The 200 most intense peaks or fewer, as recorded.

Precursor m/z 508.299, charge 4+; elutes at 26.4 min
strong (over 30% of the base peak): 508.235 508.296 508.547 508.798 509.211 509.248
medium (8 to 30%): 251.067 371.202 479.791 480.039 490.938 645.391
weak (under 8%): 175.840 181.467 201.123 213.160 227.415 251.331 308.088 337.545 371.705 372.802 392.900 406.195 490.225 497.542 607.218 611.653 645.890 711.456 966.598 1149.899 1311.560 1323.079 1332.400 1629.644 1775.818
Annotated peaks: 508.55 -> parent++++ 13C; 508.30 -> parent++++; 508.80 -> parent++++ 13C2; 371.20 -> b3; 645.39 -> y12++; 645.89 -> y12++ 13C; 711.46 -> y7; 392.90 -> y11+++
ID: DRVRVDIHTARPGIVIGR
Estimated confidence: low

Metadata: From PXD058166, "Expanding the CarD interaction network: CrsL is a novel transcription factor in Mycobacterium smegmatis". The sample comes from Mycolicibacterium smegmatis. Sample details: material: cells; genotype: wild type (untagged); time: exponential phase (6 h); medium: Middlebrook 7H9 with 0.2% glycerol and 0.05% Tween 80; extract: anti-FLAG immunoprecipitation eluate. Cleavage enzyme: trypsin. Mass spectrometer Orbitrap Fusion Lumos, fragmentation HCD.